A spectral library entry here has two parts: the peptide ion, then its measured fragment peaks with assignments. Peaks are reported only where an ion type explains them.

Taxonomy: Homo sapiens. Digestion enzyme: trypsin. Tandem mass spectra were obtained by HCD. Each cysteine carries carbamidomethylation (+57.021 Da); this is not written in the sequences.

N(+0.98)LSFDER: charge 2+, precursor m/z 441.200
120.081=5 [immonium F]  158.092=2 [y1-NH3]  175.119=11 [y1]  201.123=100 [a2]  207.113=6 [int SF-CO]  211.108=1 [b2-H2O]
229.118=14 [b2]  235.107=2 [int SF]  245.075=2 [int DE]  286.151=1 [y2-H2O]  287.132=2 [y2-NH3]  298.138=3 [b3-H2O]
304.161=55 [y2]  316.150=1 [b3]  350.133=2 [int SFD]  402.158=2 [y3-NH3]  419.185=11 [y3]  566.257=14 [y4]
635.274=3 [y5-H2O]  653.288=88 [y5]
Reliability: fairly confident, 90%

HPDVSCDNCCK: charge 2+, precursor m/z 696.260
110.071=56 [immonium H]  129.102=11 [y1-H2O]  133.043=7 [immonium C(cam)]  147.113=7 [y1]  213.087=5 [int PD]  235.119=34 [b2]
307.143=5 [y2]  332.136=6 [b3-H2O]  467.180=8 [y3]  581.218=6 [y4]  627.734=38 [y10^2+]  687.254=100 [parent-H2O^2+]
943.302=18 [y7]  1042.376=7 [y8]  1157.390=18 [y9]  1254.439=22 [y10]
Reliability: confident, 99%

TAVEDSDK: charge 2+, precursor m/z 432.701
129.102=13 [y1-H2O]  130.086=6 [y1-NH3]  143.118=10 [int AV-CO]  145.097=100 [a2]  147.113=14 [y1]  155.082=3 [b2-H2O]
171.113=4 [int AV]  173.092=53 [b2]  185.057=1 [int DS-H2O]  201.123=12 [int VE-CO]  203.067=2 [int DS]  227.067=2 [int ED-H2O]
229.118=13 [int VE]  244.129=3 [y2-H2O]  245.077=2 [int ED]  254.150=1 [b3-H2O]  262.140=19 [y2]  272.161=4 [b3]
318.093=2 [int DSD]  331.160=4 [y3-H2O]  344.145=7 [int VED]  346.658=3 [y6^2+]  349.172=31 [y3]  446.186=4 [y4-H2O]
447.134=4 [int EDSD]  447.172=2 [y4-NH3]  464.198=40 [y4]  575.231=17 [y5-H2O]  593.241=54 [y5]  674.299=4 [y6-H2O]
692.309=83 [y6]  745.335=1 [y7-H2O]  763.347=26 [y7]
Reliability: confident, 99%

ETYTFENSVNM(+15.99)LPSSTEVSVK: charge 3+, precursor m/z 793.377
185.092=3 [int PS]  213.087=4 [b2-H2O]  231.098=3 [b2]  262.087=8 [int NM(+15.99)]  277.117=1 [int FE]  301.150=2 [int NSV]
333.213=3 [y3]  375.168=2 [int NM(+15.99)L]  376.149=2 [b3-H2O]  394.162=2 [b3]  432.281=2 [y4]  467.249=17 [y9^2+]
477.198=9 [b4-H2O]  561.326=1 [y5]  654.332=2 [y12^2+]  731.395=2 [y7-H2O]  749.400=6 [y7]  753.305=2 [b6-H2O]
836.429=5 [y8]  915.468=2 [y9-H2O]  933.489=100 [y9]  954.389=2 [b8-H2O]  972.406=2 [b8]  1046.576=8 [y10]
1193.613=2 [y11]  1307.643=2 [y12]  1314.543=2 [b11-H2O]  1332.543=3 [b11]
Reliability: confident, 99%

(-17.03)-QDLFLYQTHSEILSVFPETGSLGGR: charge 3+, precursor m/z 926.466
199.108=21 [int PE-CO]  201.124=7 [int LS]  217.134=12 [int FP-CO]  225.099=7 [int HS]  227.103=26 [int PE]  239.114=13 [int TH]
245.129=13 [int FP]  272.135=9 [y3-NH3]  289.162=11 [y3]  312.156=8 [a3]  328.150=9 [int PET]  340.151=21 [b3]
354.141=8 [int HSE]  393.179=6 [int YQT]  402.246=9 [y4]  459.225=27 [a4]  467.229=6 [int HSEI]  487.219=62 [b4]
489.281=8 [y5]  546.301=21 [y6]  600.305=28 [b5]  630.328=6 [y7-NH3]  647.348=54 [y7]  758.388=11 [y8-H2O]
763.370=9 [b6]  776.390=22 [y8]  856.419=9 [y9-NH3]  873.444=100 [y9]  1020.514=32 [y10]  1206.623=8 [y12]
1216.568=7 [b10]  1327.609=12 [b11-H2O]  1328.595=9 [b11-NH3]  1345.609=17 [b11]  1458.685=6 [b12]
Reliability: confident, 99%